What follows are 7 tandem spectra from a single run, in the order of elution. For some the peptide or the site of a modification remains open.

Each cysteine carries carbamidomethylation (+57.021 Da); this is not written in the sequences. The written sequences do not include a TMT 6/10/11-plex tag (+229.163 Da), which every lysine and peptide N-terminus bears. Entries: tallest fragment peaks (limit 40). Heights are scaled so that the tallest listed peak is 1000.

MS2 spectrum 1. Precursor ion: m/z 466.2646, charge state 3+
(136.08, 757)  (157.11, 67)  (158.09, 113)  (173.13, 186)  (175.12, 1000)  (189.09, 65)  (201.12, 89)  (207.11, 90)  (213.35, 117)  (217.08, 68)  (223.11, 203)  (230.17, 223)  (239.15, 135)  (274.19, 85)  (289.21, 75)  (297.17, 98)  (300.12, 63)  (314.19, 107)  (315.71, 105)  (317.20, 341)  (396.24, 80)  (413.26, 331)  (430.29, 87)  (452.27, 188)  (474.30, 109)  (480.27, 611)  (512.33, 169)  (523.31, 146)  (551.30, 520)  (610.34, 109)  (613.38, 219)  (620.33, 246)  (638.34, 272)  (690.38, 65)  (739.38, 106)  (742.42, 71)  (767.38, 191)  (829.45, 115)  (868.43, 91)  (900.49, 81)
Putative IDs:
1. SLSLGLQT[+79.9663]LR (about even, 45%)
2. RSYASETVVR (less likely, 25%)
3. something else (less likely, 30%)
The fragments do not clearly separate these candidates.
Peak identities (top candidate): y1 = 175.12; y6 = 767.38; b1 = 317.20; b2 = 430.29; y1-H2O = 157.11; y1-NH3 = 158.09; a1 = 289.21; intact tag = 230.17

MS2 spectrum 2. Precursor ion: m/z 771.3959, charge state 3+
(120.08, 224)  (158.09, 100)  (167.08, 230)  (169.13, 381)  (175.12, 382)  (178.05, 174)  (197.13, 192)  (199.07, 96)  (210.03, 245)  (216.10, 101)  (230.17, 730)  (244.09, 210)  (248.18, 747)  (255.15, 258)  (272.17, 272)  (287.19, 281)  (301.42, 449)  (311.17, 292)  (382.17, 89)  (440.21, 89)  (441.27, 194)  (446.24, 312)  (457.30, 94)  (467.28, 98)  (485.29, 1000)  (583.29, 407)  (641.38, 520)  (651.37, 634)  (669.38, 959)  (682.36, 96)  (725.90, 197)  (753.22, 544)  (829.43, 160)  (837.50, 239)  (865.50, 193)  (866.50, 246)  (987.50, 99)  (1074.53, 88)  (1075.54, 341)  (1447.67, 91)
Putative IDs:
1. GPTPSPVNEQSSAFVHSSPR selected as M+2 (highly likely, 95%)
Elemental formula: C97[13C]4H157N28[15N]O33 | Explained intensity: 75% | Bonds covered: 12 of 19
Peak identities: y1 = 175.12; y2 = 272.17; y4 = 446.24; y5 = 583.29; y6 = 682.36; y7 = 829.43; y9 = 987.50; y10 = 1074.53; b1 = 287.19; b3 = 485.29; b5 = 669.38; b7 = 865.50; y1-NH3 = 158.09; y2-NH3 = 255.15; b3-H2O = 467.28; b5-H2O = 651.37; a3 = 457.30; a5 = 641.38; a7 = 837.50; int. PV-CO = 169.13; int. PV = 197.13; int. QS = 216.10; int. NE = 244.09; int. PVN = 311.17; int. PVNE = 440.21; immonium F = 120.08; intact tag = 230.17; b7 13C = 866.50; y10 13C = 1075.54

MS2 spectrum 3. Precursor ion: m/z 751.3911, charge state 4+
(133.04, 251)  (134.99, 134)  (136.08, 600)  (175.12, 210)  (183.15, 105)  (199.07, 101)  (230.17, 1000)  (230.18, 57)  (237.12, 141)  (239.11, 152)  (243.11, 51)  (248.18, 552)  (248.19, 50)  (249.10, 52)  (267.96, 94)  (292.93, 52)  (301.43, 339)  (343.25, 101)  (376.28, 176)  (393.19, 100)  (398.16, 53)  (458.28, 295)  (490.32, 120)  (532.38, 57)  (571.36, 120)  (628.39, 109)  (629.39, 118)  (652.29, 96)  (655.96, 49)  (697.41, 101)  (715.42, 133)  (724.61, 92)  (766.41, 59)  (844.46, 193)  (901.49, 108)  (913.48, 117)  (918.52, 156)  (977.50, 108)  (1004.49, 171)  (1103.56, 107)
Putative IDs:
1. LDLGSECVHTEQNQELPSSDRK selected as M+2 (more likely than not, 80%)
2. LDLGSECVHTEQN[+0.9840]QELPSSDRK selected as M+1 (less likely, 5%)
3. something else (less likely, 15%)
Either deamidation, or the instrument picked a heavier isotope.
Peak identities (top candidate): y1 = 376.28; y2 = 532.38; y6 = 918.52; b1 = 343.25; b2 = 458.28; b3 = 571.36; b4 = 628.39; b5 = 715.42; b6 = 844.46; b7 = 1004.49; b8 = 1103.56; y3-H2O = 629.39; y6-NH3 = 901.49; b5-H2O = 697.41; immonium C(cam) = 133.04; intact tag = 230.17

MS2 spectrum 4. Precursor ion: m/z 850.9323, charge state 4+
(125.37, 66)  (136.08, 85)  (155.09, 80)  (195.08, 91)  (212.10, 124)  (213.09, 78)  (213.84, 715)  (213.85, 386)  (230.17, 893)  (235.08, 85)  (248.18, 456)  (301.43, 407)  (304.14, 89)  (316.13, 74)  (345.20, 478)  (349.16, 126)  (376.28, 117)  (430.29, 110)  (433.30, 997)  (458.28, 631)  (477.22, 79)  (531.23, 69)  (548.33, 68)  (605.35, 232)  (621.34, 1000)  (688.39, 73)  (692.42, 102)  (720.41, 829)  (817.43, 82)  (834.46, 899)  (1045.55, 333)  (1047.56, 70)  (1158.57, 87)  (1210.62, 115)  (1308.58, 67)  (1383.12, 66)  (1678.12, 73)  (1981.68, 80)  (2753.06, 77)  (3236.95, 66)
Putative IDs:
1. DLYVNPNHQATLGQERLPDQEM[+15.9949]GDGK selected as M+1 (more likely than not, 70%)
2. DLYVNPNHQATLGQERLP[+15.9949]DQEMGDGK selected as M+1 (less likely, 15%)
3. something else (less likely, 15%)
Same sequence; the site is what is uncertain.
Peak identities (top candidate): y1 = 376.28; y2 = 433.30; y3 = 548.33; y4 = 605.35; b1 = 345.20; b2 = 458.28; b3 = 621.34; b4 = 720.41; b5 = 834.46; b7 = 1045.55; y5-CH4SO = 688.39; b5-NH3 = 817.43; a2 = 430.29; a4 = 692.42; int. NP = 212.10; int. PD = 213.09; int. PNH = 349.16; int. PNHQ = 477.22; immonium Y = 136.08; intact tag = 230.17

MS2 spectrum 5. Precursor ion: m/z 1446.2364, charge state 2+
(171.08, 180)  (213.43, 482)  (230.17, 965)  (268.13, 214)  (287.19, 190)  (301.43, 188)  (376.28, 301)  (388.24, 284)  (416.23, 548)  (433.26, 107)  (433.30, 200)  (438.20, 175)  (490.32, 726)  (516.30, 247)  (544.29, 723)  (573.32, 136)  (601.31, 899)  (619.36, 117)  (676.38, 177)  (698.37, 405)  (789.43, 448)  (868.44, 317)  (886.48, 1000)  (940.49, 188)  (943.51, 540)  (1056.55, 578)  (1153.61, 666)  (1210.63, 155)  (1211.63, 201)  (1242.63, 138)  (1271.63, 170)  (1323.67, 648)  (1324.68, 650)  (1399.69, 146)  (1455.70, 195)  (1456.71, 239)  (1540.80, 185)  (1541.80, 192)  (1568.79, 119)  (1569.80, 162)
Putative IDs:
1. GEQGPP[+15.9949]GPTGFQGLP[+15.9949]GPP[+15.9949]GPP[+15.9949]GEGGK (more likely than not, 70%)
2. something else (less likely, 30%)
Peak identities: y1 = 376.28; y2 = 433.30; y3 = 490.32; y4 = 619.36; y5 = 676.38; y6 = 789.43; y7 = 886.48; y8 = 943.51; y9 = 1056.55; y10 = 1153.61; y11 = 1210.63; y12 = 1323.67; b1 = 287.19; b2 = 416.23; b3 = 544.29; b4 = 601.31; b5 = 698.37; b7 = 868.44; b13 = 1455.70; b14 = 1568.79; a2 = 388.24; a3 = 516.30; a4 = 573.32; a14 = 1540.80; int. P[+15.9949]G = 171.08; int. GPP[+15.9949] = 268.13; int. P[+15.9949]GPP[+15.9949]G = 438.20; intact tag = 230.17; y11 13C = 1211.63; y12 13C = 1324.68; b13 13C = 1456.71; a14 13C = 1541.80; b14 13C = 1569.80

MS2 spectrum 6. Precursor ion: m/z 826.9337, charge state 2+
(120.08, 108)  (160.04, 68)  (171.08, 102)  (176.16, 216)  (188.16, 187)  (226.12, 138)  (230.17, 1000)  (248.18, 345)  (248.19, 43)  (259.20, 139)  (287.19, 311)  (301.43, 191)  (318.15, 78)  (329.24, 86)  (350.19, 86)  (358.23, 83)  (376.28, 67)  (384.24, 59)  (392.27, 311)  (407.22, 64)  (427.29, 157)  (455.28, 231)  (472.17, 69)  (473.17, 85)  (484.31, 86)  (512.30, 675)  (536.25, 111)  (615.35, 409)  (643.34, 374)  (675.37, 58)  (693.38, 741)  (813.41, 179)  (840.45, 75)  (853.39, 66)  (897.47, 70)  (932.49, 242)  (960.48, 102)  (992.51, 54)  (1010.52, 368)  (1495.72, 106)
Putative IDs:
1. GPAGMP[+15.9949]GFP[+15.9949]GM[+15.9949]K (more likely than not, 75%)
2. something else (less likely, 25%)
Peak identities: y1 = 376.28; y4 = 693.38; y5 = 840.45; y6 = 897.47; y7 = 1010.52; b1 = 287.19; b2 = 384.24; b3 = 455.28; b4 = 512.30; b5 = 643.34; b7 = 813.41; b8 = 960.48; y4-H2O = 675.37; a1 = 259.20; a3 = 427.29; a4 = 484.31; a5 = 615.35; a8 = 932.49; int. P[+15.9949]G = 171.08; int. PAG = 226.12; int. P[+15.9949]GF = 318.15; immonium F = 120.08; intact tag = 230.17

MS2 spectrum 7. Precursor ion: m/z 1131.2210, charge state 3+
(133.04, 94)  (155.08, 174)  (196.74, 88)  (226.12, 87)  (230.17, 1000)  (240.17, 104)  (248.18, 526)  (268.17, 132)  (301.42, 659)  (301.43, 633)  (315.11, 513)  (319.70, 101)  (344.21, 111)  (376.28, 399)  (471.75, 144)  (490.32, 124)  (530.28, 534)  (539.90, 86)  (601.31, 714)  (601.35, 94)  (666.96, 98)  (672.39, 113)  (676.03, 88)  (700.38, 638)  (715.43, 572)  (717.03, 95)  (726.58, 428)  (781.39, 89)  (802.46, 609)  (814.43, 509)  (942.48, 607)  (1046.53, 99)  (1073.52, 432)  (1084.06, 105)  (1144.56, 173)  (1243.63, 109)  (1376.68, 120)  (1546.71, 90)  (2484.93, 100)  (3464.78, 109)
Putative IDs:
1. NADAVNQMAVCPGIAADSPSSTSDSPQNK selected as M+1 (almost certain, 99%)
Elemental formula: C133[13C]8H230N38[15N]2O52S2 | Explained intensity: 68% | Bonds covered: 14 of 28
Peak identities: y1 = 376.28; y2 = 490.32; y4 = 715.43; y5 = 802.46; y11 = 1376.68; b1 = 344.21; b3 = 530.28; b4 = 601.31; b5 = 700.38; b6 = 814.43; b7 = 942.48; b8 = 1073.52; b9 = 1144.56; b10 = 1243.63; y3-NH3 = 601.35; a5 = 672.39; int. PG = 155.08; int. PQ = 226.12; int. PGI = 268.17; int. CPG = 315.11; immonium C(cam) = 133.04; intact tag = 230.17

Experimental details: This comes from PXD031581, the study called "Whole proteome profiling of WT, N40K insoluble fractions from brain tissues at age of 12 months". Sample origin: Mus musculus. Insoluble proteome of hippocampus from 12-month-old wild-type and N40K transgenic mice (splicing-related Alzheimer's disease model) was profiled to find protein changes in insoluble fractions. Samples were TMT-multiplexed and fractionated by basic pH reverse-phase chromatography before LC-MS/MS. Cleavage enzyme: trypsin. Which instrument and fragmentation? Q Exactive HF and HCD.